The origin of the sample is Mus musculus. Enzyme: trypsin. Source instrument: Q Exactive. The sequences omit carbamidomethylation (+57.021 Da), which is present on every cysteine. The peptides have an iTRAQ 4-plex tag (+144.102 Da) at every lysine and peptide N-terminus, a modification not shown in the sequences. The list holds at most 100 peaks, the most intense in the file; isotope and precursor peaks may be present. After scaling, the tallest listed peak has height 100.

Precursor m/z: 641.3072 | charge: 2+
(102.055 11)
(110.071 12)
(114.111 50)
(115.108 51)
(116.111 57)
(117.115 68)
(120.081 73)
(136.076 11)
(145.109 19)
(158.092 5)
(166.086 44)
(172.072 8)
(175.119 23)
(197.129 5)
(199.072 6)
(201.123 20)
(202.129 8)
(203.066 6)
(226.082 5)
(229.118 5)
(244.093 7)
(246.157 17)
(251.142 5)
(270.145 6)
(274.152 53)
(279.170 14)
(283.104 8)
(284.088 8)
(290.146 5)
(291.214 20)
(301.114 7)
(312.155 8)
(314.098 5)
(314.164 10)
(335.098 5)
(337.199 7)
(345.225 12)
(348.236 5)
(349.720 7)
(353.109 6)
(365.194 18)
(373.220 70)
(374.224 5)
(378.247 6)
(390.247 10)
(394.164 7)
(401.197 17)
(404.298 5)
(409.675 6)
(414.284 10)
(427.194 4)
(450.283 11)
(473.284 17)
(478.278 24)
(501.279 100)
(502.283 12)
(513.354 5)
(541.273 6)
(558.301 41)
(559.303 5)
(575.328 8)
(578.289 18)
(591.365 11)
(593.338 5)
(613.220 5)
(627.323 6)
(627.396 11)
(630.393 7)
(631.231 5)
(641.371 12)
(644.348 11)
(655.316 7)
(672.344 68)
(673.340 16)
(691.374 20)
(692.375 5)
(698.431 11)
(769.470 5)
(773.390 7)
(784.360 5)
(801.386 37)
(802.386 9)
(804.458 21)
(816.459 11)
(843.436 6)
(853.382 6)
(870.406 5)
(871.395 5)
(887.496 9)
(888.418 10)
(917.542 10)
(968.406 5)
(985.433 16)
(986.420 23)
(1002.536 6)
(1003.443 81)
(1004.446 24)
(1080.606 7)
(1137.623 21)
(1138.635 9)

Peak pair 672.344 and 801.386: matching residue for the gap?
The two peaks differ by 129.042; this matches glutamate (E), residue mass 129.043.

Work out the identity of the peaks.
166.086: y1, 279.170: y2, 274.152: b1, 373.220: b2, 501.279: b3, 558.301: b4, 672.344: b5, 801.386: b6, 888.418: b7, 1003.443: b8, 541.273: b4-NH3, 655.316: b5-NH3, 784.360: b6-NH3, 870.406: b7-H2O, 871.395: b7-NH3, 985.433: b8-H2O, 986.420: b8-NH3, 246.157: a1, 345.225: a2, 473.284: a3, 644.348: a5, 773.390: a6, 172.072: internal GN, 201.123: internal DL-CO, 203.066: internal SD, 226.082: internal NE-H2O, 229.118: internal DL, 244.093: internal NE, 283.104: internal GNE-H2O, 301.114: internal GNE, 102.055: imm E, 120.081: imm F, 145.109: cleaved tag, 114.111: tag reporter, 115.108: tag reporter, 116.111: tag reporter, 117.115: tag reporter, 374.224: b2 isotope, 502.283: b3 isotope, 559.303: b4 isotope, 802.386: b6 isotope, 1004.446: b8 isotope

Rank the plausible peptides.
EVQGNESDLF
Certainty: secure

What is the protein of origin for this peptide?
Macrophage-capping protein (Capg, P24452), residues 97 to 106.

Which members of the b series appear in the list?
b1, b2, b3, b4, b5, b6, b7 and b8.

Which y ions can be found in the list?
y1 and y2.

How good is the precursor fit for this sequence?
The calculated m/z equals 641.3076; accordingly, the error equals -0.6 ppm.